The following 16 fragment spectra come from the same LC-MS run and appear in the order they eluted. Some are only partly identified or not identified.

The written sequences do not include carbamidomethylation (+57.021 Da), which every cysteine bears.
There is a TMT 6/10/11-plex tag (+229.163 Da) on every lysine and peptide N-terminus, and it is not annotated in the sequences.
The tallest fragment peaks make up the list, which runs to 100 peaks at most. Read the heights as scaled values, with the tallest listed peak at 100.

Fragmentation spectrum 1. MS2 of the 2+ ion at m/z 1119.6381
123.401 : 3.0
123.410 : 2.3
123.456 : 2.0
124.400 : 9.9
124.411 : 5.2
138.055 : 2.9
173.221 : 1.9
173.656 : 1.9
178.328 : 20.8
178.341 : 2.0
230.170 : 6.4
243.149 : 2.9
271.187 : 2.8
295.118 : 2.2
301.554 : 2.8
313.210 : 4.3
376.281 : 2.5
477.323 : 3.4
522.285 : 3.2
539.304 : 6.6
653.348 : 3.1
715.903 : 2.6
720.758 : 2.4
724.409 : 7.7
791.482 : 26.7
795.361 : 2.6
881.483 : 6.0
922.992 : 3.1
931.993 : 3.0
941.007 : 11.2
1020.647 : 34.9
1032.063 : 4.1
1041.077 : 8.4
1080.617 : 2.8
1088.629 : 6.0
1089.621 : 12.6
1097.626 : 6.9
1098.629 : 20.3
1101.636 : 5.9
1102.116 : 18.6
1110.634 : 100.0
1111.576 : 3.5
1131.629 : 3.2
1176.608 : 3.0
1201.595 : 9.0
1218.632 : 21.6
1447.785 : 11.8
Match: no peptide assigned

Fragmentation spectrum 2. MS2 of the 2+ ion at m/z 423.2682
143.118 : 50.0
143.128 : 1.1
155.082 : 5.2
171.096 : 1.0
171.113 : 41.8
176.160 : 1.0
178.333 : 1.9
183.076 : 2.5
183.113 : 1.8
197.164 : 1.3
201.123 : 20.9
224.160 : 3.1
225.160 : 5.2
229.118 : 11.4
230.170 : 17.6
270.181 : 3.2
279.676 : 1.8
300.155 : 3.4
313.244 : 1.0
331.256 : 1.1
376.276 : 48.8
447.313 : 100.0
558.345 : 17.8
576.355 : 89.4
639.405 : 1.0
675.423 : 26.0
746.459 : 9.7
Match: GVLTGAV
Probability correct: 60%
Ions assigned:
| m/z | ion |
|---|---|
| 171.113 | y2-H2O |
| 230.170 | whole tag |
| 639.405 | b5-H2O |

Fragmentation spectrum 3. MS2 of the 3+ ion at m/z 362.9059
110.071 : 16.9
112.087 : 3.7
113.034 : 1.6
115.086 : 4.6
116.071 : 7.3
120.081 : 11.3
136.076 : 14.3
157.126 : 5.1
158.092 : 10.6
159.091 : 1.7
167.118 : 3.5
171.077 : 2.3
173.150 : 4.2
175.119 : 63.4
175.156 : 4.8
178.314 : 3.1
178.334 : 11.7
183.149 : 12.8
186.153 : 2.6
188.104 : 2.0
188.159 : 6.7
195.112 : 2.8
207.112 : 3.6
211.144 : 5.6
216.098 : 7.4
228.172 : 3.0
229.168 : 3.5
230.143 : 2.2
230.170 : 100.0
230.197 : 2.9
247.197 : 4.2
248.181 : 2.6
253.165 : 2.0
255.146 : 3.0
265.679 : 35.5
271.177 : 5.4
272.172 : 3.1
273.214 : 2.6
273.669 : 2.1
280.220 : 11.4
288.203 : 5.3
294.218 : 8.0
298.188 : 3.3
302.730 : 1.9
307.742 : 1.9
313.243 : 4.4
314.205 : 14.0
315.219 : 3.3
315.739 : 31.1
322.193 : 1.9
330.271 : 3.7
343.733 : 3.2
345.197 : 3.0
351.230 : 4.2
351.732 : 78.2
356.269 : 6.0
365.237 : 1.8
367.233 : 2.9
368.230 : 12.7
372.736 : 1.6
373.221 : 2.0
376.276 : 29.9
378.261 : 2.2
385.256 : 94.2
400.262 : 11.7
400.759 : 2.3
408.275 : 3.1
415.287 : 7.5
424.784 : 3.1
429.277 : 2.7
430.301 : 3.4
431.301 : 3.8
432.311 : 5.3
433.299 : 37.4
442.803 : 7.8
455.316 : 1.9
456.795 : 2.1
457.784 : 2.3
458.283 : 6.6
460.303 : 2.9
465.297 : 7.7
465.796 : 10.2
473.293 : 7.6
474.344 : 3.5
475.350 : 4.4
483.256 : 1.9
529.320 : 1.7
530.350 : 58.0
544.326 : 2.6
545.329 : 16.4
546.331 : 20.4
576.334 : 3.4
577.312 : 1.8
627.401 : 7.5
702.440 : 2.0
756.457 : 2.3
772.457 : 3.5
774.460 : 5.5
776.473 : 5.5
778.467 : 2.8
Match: not identified

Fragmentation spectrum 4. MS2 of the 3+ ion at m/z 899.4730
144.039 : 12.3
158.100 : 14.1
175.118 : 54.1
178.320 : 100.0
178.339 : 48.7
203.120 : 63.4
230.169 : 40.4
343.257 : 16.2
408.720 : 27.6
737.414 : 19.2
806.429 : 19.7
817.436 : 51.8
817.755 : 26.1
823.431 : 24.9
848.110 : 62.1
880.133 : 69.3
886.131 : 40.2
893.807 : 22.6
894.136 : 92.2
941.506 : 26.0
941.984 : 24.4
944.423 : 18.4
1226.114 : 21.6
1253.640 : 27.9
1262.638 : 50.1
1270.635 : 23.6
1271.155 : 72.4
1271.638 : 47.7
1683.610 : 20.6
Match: no peptide assigned

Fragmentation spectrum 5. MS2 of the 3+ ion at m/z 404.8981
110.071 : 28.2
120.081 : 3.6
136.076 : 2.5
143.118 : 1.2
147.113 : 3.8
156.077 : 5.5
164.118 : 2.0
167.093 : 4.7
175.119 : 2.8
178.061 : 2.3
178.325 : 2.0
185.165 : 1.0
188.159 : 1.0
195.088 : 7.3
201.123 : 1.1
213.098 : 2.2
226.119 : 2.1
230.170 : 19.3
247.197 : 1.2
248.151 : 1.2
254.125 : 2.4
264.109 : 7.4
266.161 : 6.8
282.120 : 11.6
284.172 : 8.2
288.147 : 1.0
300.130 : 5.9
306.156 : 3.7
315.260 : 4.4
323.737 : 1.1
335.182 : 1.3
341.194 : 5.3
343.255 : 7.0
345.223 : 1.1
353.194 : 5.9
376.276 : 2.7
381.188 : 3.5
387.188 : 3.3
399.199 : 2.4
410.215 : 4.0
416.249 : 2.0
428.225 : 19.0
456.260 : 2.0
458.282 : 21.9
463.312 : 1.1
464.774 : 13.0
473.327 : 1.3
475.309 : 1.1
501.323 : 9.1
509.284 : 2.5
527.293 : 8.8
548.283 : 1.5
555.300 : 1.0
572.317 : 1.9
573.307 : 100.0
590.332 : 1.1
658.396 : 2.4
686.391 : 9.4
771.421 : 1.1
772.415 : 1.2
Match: unassigned

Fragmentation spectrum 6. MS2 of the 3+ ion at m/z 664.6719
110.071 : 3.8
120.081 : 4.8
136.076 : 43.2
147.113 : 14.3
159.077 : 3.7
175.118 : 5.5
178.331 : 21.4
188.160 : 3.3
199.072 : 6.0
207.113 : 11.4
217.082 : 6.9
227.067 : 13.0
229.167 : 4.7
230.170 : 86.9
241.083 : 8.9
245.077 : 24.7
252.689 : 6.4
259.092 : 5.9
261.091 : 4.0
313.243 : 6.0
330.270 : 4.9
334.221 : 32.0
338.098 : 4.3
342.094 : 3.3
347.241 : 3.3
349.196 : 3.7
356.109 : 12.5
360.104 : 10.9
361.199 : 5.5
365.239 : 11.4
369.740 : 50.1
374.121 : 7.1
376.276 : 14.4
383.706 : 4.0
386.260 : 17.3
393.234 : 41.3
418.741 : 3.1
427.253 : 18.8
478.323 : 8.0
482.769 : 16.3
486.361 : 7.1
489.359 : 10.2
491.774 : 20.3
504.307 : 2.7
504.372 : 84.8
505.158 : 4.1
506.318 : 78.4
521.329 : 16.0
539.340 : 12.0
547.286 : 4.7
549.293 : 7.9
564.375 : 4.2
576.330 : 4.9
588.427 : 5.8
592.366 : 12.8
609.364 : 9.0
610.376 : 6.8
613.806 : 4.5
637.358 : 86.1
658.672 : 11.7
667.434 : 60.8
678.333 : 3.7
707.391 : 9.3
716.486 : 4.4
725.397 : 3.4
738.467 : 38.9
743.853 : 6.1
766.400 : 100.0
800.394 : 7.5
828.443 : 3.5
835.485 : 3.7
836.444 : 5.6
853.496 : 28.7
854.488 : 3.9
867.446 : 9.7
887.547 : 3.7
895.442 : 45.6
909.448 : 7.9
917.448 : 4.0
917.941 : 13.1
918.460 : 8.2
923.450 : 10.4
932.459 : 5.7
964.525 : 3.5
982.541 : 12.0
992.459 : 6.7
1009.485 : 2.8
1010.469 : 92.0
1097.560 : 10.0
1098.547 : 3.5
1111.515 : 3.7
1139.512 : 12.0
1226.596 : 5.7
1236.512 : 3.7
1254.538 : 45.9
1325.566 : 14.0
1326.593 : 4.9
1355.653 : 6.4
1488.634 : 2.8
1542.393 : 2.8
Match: unidentified

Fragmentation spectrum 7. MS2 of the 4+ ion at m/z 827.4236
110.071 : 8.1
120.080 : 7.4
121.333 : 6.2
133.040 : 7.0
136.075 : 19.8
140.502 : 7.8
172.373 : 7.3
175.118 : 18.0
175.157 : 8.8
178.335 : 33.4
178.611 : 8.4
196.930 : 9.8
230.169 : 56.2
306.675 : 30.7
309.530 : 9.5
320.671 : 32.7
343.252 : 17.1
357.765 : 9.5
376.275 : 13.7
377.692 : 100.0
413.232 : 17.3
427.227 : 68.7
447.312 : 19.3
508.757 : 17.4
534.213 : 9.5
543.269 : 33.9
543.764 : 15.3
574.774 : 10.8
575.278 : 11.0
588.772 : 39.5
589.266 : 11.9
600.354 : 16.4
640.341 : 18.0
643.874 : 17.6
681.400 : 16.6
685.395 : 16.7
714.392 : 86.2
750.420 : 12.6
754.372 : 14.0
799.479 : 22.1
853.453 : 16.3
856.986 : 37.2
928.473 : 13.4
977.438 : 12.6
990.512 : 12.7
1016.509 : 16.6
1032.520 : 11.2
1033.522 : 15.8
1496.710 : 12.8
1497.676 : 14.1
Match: SWHNVYCVINNQEM[Oxidation]GFYKDAK
Probability correct: 90%
Cleavages seen: 8 of 20
Residues whose order the peaks leave open: S1-H3, V8-M14, G15-D19
Ions assigned:
| m/z | ion |
|---|---|
| 377.692 | b4^2+ |
| 427.227 | b5^2+ |
| 230.169 | whole tag |
| 588.772 | b7^2+ |
| 320.671 | b3^2+ |
| 136.075 | imm(Y) |
| 447.312 | y2 |
| 640.341 | b3 |
| 643.874 | y7^2+ |
| 508.757 | b6^2+ |
| 1016.509 | b6 |
| 853.453 | b5 |
| 754.372 | b4 |
| 376.275 | y1 |
| 110.071 | imm(H) |
| 120.080 | imm(F) |
| 133.040 | imm(C(cam)) |

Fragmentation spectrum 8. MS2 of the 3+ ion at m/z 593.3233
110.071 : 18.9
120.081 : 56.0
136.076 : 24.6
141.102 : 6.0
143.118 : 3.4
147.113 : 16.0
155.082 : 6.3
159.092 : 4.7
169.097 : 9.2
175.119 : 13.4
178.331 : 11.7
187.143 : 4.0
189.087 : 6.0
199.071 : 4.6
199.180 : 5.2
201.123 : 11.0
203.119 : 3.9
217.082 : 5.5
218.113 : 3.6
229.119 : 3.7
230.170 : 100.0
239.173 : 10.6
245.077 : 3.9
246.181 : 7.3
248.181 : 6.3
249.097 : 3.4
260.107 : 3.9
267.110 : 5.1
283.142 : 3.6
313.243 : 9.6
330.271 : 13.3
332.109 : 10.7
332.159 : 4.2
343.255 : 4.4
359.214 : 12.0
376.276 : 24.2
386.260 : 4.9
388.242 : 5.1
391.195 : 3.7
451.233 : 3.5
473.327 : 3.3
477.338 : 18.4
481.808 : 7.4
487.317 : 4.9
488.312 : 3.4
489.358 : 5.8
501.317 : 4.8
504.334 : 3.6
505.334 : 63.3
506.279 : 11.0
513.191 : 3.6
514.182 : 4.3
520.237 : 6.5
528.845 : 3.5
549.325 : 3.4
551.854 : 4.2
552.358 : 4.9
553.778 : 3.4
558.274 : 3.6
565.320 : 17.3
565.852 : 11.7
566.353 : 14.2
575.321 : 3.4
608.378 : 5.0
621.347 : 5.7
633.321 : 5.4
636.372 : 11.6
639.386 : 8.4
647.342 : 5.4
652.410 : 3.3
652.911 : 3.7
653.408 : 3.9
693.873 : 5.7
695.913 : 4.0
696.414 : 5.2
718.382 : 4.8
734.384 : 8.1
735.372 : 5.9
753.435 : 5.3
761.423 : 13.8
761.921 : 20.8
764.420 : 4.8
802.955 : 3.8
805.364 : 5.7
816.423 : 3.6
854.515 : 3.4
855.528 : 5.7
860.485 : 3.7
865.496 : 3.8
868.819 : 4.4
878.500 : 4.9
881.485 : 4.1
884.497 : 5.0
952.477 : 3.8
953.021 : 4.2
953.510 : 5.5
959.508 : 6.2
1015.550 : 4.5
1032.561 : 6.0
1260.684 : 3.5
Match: no reliable match

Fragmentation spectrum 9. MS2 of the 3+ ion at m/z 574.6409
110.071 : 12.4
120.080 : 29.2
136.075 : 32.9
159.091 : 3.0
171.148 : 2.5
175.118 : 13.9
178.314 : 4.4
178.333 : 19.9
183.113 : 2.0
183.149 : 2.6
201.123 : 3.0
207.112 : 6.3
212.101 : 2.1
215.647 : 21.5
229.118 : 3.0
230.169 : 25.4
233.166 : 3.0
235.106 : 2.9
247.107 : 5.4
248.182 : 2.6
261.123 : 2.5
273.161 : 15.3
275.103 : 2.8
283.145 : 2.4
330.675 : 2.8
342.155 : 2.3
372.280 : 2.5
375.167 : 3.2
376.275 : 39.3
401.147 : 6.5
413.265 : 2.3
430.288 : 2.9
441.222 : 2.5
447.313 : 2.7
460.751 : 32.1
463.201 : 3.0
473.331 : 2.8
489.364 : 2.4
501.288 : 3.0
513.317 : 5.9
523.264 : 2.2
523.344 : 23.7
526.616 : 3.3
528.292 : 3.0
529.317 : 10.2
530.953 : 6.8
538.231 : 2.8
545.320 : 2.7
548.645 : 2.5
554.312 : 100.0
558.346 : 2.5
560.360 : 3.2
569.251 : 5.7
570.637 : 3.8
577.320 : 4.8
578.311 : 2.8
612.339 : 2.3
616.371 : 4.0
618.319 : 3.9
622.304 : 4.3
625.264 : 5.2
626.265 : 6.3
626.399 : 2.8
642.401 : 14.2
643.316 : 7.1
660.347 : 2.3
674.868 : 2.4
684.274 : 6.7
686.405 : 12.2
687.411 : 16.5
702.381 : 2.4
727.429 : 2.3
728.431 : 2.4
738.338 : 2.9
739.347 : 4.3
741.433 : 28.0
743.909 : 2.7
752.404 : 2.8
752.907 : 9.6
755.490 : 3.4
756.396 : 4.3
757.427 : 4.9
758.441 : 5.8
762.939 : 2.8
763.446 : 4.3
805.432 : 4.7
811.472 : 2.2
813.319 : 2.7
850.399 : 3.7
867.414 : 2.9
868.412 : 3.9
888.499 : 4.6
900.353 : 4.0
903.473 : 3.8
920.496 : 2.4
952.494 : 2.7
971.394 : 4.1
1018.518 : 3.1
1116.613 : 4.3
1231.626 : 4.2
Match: unidentified

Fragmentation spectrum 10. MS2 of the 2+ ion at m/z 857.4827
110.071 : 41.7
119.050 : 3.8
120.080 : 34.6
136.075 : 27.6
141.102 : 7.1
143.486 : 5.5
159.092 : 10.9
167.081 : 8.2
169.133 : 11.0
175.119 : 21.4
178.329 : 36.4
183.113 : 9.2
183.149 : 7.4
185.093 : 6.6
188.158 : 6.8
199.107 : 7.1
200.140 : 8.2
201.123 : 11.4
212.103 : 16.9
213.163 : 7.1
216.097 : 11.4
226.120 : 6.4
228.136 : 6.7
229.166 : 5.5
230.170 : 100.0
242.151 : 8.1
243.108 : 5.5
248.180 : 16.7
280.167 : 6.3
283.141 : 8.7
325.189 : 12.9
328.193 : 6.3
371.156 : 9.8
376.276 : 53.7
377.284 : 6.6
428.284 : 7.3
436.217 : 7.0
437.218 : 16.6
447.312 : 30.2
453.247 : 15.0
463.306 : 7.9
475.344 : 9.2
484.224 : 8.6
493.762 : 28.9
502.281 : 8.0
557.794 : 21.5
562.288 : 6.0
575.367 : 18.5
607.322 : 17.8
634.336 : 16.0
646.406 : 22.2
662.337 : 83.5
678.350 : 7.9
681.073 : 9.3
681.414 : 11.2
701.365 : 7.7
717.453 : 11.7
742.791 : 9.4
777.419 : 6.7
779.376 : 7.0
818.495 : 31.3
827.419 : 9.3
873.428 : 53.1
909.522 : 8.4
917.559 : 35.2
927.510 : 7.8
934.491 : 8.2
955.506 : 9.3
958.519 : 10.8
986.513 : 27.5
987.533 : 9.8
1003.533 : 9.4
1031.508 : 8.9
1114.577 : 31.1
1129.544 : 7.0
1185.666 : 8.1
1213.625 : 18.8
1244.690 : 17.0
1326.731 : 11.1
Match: unidentified

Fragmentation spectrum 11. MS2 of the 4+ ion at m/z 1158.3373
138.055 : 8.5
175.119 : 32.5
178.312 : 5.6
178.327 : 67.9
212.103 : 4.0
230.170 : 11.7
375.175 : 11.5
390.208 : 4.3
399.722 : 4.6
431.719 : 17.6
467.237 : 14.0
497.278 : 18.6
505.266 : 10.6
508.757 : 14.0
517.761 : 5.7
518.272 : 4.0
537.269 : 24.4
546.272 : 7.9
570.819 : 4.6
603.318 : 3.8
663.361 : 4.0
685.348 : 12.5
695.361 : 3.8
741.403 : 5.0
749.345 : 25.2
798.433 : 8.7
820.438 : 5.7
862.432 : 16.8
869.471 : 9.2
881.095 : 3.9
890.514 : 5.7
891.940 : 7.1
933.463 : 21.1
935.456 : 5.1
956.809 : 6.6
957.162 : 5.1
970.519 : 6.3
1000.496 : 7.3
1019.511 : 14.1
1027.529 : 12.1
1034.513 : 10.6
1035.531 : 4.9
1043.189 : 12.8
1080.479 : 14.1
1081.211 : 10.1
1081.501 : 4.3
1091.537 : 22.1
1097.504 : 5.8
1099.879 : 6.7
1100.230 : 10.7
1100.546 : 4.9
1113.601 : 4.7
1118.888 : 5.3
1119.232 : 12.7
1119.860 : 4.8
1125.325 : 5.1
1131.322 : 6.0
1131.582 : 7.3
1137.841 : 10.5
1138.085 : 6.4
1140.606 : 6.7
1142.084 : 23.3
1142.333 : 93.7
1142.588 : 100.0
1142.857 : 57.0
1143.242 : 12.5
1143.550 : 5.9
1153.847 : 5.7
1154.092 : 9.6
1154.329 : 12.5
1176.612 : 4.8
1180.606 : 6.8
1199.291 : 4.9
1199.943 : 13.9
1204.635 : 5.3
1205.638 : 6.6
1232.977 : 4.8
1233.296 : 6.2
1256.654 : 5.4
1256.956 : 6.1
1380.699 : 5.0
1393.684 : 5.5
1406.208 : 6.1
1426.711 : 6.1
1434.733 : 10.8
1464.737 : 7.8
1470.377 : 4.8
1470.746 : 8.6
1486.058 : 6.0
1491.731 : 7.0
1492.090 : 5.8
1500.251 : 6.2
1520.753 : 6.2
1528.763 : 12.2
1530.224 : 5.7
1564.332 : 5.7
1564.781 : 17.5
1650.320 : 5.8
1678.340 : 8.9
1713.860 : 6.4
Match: no confident match

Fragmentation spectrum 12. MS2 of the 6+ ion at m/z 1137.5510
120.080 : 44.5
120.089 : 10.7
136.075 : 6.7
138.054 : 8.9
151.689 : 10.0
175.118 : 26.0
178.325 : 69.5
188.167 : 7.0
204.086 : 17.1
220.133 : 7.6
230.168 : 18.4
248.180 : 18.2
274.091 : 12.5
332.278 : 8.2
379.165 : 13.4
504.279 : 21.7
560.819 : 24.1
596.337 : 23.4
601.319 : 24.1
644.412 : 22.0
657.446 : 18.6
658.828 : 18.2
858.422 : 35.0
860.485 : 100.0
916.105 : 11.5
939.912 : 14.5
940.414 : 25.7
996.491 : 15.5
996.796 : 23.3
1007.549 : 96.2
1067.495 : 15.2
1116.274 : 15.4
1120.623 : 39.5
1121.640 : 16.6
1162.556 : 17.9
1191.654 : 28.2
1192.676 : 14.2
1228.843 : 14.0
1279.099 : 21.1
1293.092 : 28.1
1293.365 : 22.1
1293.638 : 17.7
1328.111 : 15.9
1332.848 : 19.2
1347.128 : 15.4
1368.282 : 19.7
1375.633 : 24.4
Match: unassigned

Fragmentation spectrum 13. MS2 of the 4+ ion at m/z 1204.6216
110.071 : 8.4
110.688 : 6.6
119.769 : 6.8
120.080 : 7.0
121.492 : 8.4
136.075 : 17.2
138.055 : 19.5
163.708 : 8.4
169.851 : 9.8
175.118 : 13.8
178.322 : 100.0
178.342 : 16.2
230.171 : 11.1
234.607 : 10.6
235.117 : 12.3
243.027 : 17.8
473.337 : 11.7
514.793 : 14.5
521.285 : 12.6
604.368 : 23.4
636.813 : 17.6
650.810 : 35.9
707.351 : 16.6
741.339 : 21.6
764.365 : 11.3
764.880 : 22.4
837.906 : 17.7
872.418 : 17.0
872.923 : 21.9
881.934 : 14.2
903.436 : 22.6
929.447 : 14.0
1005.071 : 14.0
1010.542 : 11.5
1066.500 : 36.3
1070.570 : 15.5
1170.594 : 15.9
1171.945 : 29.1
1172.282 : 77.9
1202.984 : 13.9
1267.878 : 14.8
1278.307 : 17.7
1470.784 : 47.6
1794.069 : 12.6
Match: no peptide assigned

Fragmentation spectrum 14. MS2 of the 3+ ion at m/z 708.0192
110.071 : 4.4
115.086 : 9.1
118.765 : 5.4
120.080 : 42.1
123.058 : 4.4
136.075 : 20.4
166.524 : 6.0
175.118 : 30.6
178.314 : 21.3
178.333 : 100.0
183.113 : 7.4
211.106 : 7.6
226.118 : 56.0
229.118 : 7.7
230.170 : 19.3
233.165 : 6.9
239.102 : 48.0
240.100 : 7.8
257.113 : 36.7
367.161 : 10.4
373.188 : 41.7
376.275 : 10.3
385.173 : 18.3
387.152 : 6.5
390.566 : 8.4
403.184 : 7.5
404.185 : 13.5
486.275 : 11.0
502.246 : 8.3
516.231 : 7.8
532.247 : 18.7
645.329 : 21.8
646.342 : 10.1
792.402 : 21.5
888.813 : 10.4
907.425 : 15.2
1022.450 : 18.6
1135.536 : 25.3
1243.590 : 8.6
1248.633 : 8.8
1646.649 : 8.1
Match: none found

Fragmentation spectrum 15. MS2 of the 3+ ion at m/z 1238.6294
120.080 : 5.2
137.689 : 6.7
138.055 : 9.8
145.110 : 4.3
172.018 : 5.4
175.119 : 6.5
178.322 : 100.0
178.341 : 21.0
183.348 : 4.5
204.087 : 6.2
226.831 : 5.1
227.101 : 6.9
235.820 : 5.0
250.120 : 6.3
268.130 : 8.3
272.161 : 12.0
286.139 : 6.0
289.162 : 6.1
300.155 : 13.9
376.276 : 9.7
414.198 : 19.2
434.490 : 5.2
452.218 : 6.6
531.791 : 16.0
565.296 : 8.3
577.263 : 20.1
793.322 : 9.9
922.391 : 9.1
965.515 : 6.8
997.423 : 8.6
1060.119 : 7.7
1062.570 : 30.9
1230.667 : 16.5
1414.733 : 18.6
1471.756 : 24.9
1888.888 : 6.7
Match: no peptide assigned

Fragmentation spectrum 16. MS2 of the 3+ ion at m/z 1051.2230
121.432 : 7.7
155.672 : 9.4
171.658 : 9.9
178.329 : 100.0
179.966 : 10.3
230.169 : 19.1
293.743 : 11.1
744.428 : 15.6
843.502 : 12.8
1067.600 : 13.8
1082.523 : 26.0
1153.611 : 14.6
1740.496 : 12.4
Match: AVCLAVQSIGIGDSSIVVAGGMENMSK
Probability correct: 60%
Ions assigned:
| m/z | ion |
|---|---|
| 1082.523 | y8 |
| 230.169 | whole tag |
| 744.428 | b5 |
| 843.502 | b6 |

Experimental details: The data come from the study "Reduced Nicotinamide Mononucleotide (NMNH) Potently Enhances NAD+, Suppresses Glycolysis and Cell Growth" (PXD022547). Origin (species): Homo sapiens. The sample: material: cultured cells. Digest: trypsin. Measured on Orbitrap Fusion Lumos (HCD).